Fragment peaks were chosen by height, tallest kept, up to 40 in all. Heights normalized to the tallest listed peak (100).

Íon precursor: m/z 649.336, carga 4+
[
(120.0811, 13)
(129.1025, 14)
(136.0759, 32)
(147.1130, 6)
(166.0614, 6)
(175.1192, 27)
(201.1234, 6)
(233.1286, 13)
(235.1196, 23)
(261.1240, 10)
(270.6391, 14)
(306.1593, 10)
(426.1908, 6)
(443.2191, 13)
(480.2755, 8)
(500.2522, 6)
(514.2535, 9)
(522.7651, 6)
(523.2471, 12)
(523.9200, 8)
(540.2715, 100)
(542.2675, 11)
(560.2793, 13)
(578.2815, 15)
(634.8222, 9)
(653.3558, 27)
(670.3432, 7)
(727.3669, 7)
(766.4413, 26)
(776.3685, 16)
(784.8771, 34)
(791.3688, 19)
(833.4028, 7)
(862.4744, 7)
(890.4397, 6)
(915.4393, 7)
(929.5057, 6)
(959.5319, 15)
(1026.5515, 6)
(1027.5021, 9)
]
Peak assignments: 120.08 imm. F; 136.08 imm. Y; 175.12 y_1+; 233.13 int(PY-CO); 235.12 int(PH); 261.12 int(PY); 270.64 y_4++; 306.16 y_2+; 426.19 y_3-NH3+; 443.22 y_3+; 514.25 b_8++; 523.25 y_4-NH3+; 540.27 y_4+; 578.28 b_9++; 634.82 b_10++; 653.36 y_5+; 670.34 b_11++; 727.37 b_12++; 766.44 y_6+; 776.37 b_13-NH3++; 784.88 b_13++; 791.37 b_6+; 833.40 b_14++; 890.44 b_7+; 929.51 y_7+; 1026.55 y_8+; 1027.50 b_8+
Call: KEDRFDVHQLANDPYLLPHMR (confidence 0.90)
Modified residues: none; Molecular formula: C115H176N34O33S; Monoisotopic mass: 2593.2860 Da; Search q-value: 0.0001; Species: Homo sapiens

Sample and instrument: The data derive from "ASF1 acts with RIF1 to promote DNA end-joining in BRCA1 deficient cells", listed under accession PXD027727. The sample derives from Homo sapiens. Sample details: strain: HEK293T; material: cells; genotype: overexpression of SFB-tagged ASF1B; treatment: bait: SFB-ASF1B; extract: tandem affinity purification. Enzyme used for proteolysis: trypsin. Acquired on Q Exactive HF with HCD.